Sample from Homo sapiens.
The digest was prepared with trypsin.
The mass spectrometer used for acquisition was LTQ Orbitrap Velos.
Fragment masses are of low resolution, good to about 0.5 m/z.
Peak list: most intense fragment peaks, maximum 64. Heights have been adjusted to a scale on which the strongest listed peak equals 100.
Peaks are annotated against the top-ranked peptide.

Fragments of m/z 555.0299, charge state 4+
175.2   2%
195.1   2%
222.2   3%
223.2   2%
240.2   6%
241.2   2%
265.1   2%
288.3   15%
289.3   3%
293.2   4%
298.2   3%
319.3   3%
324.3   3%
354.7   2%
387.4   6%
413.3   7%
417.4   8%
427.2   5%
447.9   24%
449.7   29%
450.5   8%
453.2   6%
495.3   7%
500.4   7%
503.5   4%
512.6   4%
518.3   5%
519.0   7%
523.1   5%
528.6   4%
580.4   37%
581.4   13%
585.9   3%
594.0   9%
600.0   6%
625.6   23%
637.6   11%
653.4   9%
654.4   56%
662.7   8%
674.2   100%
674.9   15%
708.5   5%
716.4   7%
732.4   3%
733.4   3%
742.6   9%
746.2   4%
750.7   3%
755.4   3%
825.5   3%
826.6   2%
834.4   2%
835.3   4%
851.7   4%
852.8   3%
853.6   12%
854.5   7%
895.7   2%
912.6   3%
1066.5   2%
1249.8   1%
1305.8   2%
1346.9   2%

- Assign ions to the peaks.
  175.2 (y1 +R), 288.3 (y2 +L), 417.4 (y3 +E), 580.4 (y4 +Y), 708.5 (y5 +K), 447.9 (y6^2 +W), 1249.8 (y9 +PEE), 625.6 (y9^2), 1346.9 (y10 +P), 674.2 (y10^2), 449.7 (y10^3), 742.6 (y11^2 +H), 654.4 (y15^3), 662.7 (b11^2), 755.4 (b12^2 +W), 240.2 (b2-18), 716.4 (b6-18), 853.6 (b7-18), 653.4 (b11-18^2), 581.4 (y4 M+1)

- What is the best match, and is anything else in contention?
  EKYELAHPPEEWKYELR
Probability correct: 99%
Other candidates: -

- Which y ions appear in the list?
  y1, y2, y3, y4, y5, y6, y9, y10, y11 and y15.

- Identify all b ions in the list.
  b11 and b12.